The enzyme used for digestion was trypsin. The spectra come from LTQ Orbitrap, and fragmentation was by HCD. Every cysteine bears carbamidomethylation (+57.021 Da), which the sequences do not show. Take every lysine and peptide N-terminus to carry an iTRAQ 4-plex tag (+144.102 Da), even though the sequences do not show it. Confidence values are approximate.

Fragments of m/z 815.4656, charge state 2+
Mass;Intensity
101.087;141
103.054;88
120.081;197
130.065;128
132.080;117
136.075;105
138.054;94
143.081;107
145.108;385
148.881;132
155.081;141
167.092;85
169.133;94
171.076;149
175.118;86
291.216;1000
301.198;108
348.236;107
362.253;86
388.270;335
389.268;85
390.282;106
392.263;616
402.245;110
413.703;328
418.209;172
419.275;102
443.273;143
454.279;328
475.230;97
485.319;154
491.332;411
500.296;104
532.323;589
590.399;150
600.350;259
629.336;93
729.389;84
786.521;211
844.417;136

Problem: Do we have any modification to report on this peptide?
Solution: No, there is none to report.

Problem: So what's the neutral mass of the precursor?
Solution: (m/z − 1.00728) × 2 = 1628.917 Da.

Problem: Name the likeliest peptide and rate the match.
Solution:
#1 LLNDEDPVVVTK	near certain

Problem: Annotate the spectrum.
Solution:
291.216  y1
392.263  y2
491.332  y3
590.399  y4
786.521  y6
485.319  b3
600.350  b4
729.389  b5
844.417  b6
145.108  whole tag

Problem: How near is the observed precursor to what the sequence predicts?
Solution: The calculated m/z comes out at 815.4687, for an error of -3.8 ppm.

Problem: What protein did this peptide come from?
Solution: Junction plakoglobin (JUP, P14923), residues 150 to 161.

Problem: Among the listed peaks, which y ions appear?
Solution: y1, y2, y3, y4 and y6.

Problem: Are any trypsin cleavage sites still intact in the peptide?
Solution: It has none.